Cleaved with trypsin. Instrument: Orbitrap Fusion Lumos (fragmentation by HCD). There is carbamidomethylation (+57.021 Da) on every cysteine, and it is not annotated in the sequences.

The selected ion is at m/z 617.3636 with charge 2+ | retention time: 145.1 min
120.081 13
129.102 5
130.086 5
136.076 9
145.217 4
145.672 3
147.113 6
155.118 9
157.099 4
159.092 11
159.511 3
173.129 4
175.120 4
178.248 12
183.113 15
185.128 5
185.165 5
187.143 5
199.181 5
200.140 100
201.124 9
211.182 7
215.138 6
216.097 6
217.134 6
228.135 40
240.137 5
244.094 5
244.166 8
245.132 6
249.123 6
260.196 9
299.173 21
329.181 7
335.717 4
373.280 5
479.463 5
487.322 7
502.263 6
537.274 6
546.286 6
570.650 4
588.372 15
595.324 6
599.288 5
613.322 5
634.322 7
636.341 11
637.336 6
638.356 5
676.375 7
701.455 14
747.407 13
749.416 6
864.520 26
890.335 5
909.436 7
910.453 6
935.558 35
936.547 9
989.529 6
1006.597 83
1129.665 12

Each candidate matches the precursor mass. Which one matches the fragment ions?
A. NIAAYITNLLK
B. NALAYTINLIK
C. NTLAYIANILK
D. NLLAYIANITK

Option: A; peptide: NIAAYITNLLK.

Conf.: 99%
Peak labels: 129.10: y1-18, 130.09: y1-17, 136.08: Y immonium, 147.11: y1, 185.13: internal IA, 187.14: internal IT-28, 200.14: a2, 215.14: internal IT, 216.10: internal TN, 228.14: b2, 260.20: y2, 299.17: b3, 329.18: internal ITN, 373.28: y3, 487.32: y4, 588.37: y5, 701.46: y6, 747.41: b7, 864.52: y7, 935.56: y8, 1006.60: y9